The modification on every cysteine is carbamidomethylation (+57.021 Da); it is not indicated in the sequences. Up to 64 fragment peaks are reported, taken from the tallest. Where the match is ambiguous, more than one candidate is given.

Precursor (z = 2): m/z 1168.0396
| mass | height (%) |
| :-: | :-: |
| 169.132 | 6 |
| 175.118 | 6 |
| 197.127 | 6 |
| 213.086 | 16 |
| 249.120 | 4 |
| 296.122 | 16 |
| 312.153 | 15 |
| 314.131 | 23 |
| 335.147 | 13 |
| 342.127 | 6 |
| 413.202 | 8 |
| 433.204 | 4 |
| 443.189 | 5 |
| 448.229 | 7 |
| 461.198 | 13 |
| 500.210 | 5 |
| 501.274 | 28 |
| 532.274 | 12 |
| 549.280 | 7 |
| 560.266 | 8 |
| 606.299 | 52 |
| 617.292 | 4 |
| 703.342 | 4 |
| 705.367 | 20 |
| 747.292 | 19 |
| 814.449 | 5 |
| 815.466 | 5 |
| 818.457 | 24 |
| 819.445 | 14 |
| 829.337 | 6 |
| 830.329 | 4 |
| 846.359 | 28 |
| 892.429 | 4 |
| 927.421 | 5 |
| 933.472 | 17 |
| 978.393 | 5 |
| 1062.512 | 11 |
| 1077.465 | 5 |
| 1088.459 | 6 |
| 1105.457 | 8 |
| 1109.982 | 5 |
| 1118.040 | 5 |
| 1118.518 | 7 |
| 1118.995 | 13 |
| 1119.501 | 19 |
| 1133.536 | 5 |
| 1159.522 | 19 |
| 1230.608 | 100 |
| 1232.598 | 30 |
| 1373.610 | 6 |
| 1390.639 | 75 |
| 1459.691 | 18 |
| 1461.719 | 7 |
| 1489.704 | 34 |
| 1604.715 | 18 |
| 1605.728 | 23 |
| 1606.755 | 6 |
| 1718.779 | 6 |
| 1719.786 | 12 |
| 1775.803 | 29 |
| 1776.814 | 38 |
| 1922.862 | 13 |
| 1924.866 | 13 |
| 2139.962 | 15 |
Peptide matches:
1. VPDTFGNDVCPAEDIVGTLCR (prob. 0.99)
PTMs: only the fixed ones
Elemental formula: C98H155N27O35S2
Order taken from the database: V1-P2
Annotated peaks: 175.118 y(1) | 335.147 y(2) | 448.229 y(3) | 549.280 y(4) | 606.299 y(5) | 705.367 y(6) | 818.457 y(7) | 933.472 y(8) | 1062.512 y(9) | 1133.536 y(10) | 1230.608 y(11) | 1390.639 y(12) | 1489.704 y(13) | 1604.715 y(14) | 1718.779 y(15) | 1775.803 y(16) | 1922.862 y(17) | 197.127 b(2) | 312.153 b(3) | 413.202 b(4) | 560.266 b(5) | 617.292 b(6) | 846.359 b(8) | 1105.457 b(10) | 1373.610 y(12)-17 | 1109.982 y(20)-17^2+ | 829.337 b(8)-17 | 927.421 b(9)-18 | 169.132 a(2) | 532.274 a(5) | 1077.465 a(10) | 1159.522 p-17^2+ | 213.086 internal PD | 249.120 internal TF | 296.122 internal PDT-18 | 314.131 internal PDT | 461.198 internal PDTF | 1605.728 y(14) M+1 | 1719.786 y(15) M+1 | 1776.814 y(16) M+1

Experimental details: The proteins were cleaved with trypsin. Precursors were fragmented using HCD; instrument: Q Exactive.